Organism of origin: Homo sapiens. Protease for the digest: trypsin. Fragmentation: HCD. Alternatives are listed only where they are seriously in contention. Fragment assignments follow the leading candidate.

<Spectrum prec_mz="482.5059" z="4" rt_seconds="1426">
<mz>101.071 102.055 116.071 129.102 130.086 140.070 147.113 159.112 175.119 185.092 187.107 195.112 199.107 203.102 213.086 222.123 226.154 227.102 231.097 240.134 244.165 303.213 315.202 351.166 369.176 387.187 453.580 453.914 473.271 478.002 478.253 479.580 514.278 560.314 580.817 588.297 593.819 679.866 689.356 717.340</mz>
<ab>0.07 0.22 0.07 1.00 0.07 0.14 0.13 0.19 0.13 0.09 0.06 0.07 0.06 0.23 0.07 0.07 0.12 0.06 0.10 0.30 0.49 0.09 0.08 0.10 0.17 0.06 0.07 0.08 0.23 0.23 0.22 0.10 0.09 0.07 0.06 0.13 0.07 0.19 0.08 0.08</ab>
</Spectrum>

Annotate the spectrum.
m/z 129.102: y1-H2O
m/z 244.165: y2
m/z 240.134: b2-H2O
m/z 473.271: y5
m/z 478.002: precursor-H2O 4+
m/z 102.055: a1
m/z 478.253: precursor-NH3 4+
m/z 369.176: b3-H2O
m/z 147.113: y1
m/z 588.297: y6
m/z 226.154: y2-H2O
m/z 185.092: b3-H2O 2+
m/z 514.278: y14 3+
m/z 717.340: y7
m/z 315.202: y3
m/z 593.819: y11 2+
m/z 130.086: y1-NH3
m/z 387.187: b3
m/z 199.107: internal EP-CO
m/z 227.102: internal EP

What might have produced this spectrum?
EKEPEKLDKLEN[Deamidated]SAAPK (secure)

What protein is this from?
Splicing factor 3B subunit 2 (SF3B2, Q13435), residues 404 to 420.

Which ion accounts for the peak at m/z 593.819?
The m/z 593.819 peak is y11 2+, meaning the last 11 residues (LDKLENSAAPK), charge 2+.

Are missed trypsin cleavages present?
Yes: after K2, K6 and K9 (3 in all).

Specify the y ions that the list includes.
y1, y2, y3, y5, y6, y7, y11 and y14.